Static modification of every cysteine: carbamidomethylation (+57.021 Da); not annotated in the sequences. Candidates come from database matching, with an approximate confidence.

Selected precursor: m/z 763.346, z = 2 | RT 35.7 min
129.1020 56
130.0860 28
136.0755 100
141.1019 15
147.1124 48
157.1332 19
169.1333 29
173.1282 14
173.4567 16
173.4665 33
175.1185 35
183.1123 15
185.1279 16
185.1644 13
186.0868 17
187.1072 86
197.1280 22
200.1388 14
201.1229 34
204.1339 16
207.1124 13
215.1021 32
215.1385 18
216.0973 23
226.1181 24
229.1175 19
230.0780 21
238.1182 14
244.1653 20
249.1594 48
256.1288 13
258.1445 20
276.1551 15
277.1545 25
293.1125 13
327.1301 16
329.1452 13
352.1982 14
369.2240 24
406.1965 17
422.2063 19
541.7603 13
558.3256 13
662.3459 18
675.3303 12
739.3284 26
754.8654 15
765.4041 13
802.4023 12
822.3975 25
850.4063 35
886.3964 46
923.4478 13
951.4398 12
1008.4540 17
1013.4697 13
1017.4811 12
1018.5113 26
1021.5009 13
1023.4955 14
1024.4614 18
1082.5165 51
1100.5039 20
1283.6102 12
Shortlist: {"DVNDPVFSTEAM(ox)GK": "99%"}
Molecular formula: C64H100N16O25S
Calculated mass: 1524.6766 Da
Bonds covered: 8 of 13
Annotated peaks:
187.1072  a2
129.1020  y1-18
1082.5165  y10
147.1124  y1
886.3964  y8
215.1021  b2
130.0860  y1-17
739.3284  y7
822.3975  y8-64
422.2063  y4
204.1339  y2
327.1301  NDP internal
541.7603  y10(2+)
329.1452  b3
675.3303  y7-64

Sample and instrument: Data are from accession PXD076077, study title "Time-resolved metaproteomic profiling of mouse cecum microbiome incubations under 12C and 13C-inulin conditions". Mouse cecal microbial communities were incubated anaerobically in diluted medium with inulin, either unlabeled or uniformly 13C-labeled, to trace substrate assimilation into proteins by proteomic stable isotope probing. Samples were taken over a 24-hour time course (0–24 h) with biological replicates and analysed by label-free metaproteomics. Digestion enzyme: trypsin. Acquisition: HCD on Orbitrap Fusion.